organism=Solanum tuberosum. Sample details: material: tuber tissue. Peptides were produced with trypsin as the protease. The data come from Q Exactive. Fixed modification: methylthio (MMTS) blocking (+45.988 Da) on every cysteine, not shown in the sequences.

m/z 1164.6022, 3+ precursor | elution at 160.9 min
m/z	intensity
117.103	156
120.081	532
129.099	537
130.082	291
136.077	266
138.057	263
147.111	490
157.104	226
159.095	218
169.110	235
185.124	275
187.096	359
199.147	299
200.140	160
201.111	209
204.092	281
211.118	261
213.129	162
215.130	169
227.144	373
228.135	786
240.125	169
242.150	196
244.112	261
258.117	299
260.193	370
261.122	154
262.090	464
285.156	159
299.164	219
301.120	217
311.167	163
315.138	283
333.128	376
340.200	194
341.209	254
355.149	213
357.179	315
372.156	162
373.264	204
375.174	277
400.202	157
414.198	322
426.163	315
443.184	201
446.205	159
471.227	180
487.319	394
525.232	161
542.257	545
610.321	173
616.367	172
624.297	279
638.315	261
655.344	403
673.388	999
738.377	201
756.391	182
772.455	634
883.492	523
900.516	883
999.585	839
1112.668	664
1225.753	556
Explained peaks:
- 147.11: y1+ +K
- 260.19: y2+ +L
- 487.32: y4+ +NL
- 616.37: y5+ +E
- 673.39: y6+ +G
- 772.46: y7+ +V
- 900.52: y8+ +Q
- 999.59: y9+ +V
- 1112.67: y10+ +L
- 1225.75: y11+ +L
- 228.14: b2+ +VQ
- 357.18: b3+ +E
- 471.23: b4+ +N
- 542.26: b5+ +A
- 655.34: b6+ +L
- 756.39: b7+ +T
- 883.49: y8-NH3+
- 525.23: b5-NH3+
- 638.32: b6-NH3+
- 738.38: b7-H2O+
- 200.14: a2+
- 285.16: int(VAN)
- 414.20: int(QVGE)
- 446.21: int(ANM[Oxidation]I)
- 120.08: F immonium
Match: VQENALTGTATTFDDASVANM[Oxidation]ILLVQVGENLLK [0.99]
Formula: C151H251N39O53S | Matched intensity: 53% | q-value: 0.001 | Stretches of unproven order: V1-Q2, G8-I22, N30-L31